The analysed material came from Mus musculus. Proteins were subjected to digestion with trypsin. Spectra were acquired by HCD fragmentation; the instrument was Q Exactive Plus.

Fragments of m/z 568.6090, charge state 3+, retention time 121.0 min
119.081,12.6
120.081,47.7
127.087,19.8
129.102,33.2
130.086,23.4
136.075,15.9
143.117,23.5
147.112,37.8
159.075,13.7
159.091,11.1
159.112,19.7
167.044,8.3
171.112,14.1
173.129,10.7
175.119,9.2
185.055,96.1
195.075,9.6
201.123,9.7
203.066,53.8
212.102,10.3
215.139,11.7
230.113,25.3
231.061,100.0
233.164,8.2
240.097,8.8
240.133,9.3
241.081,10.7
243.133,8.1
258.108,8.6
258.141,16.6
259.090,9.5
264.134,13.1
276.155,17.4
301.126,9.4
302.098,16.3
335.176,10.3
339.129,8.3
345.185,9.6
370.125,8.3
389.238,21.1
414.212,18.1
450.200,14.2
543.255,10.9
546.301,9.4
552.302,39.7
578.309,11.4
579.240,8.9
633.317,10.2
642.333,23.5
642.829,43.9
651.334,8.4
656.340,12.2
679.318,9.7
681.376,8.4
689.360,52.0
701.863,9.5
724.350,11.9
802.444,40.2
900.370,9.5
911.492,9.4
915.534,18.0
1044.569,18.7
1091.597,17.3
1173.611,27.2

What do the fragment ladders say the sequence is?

The precursor, m/z 568.6090 with charge state 3+, has neutral mass 1702.805 Da.

y ions, from the C-terminus, starting at water plus a proton (19.018):
y1 147.112: +128.094 = K
y2 276.155: +129.043 = E
y3 389.238: +113.083 = L/I
y4 552.302: +163.064 = Y
y5 689.360: +137.058 = H
y6 802.444: +113.084 = L/I
y7 915.534: +113.090 = L/I
y8 1044.569: +129.035 = E
y9 1173.611: +129.042 = E
Last y ion to whole peptide (MH+): 530.20 = an open gap

Reading from the N-terminal end, the b series starts at a proton (1.007):
b2 231.061: +230.054 = perhaps D + D
b3 302.098: +71.037 = A

Joining the ladders at b 302.098 and y 1173.611: 229.11 = a gap that may be Q + T (this step gives no order)

Result: {230.054}A{229.11}EELLHYLEK, incomplete where a mass is shown. L stands for leucine or isoleucine, which have the same mass.

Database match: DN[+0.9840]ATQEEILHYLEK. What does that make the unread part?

230.054 Da is DN[+0.9840], whose residues add up to 230.054.
229.11 Da is TQ, whose residues add up to 229.106.
Calculated mass 1702.805 Da; observed 1702.805 Da.

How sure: 0.98
Peak annotations: 147.112 y1, 276.155 y2, 389.238 y3, 552.302 y4, 689.360 y5, 345.185 y5²⁺, 802.444 y6, 915.534 y7, 1044.569 y8, 1173.611 y9, 651.334 y10²⁺, 701.863 y11²⁺, 231.061 b2, 302.098 b3, 129.102 y1-H2O, 130.086 y1-NH3, 578.309 y9-H2O²⁺, 642.333 y10-H2O²⁺, 642.829 y10-NH3²⁺, 203.066 a2, 212.102 TQ-H2O internal, 215.139 EI-CO internal, 230.113 TQ internal, 240.097 QE-H2O internal, 241.081 EE-H2O internal, 243.133 EI internal, 258.108 QE internal, 259.090 EE internal, 414.212 LHY internal, 543.255 HYLE internal, 136.075 immonium Y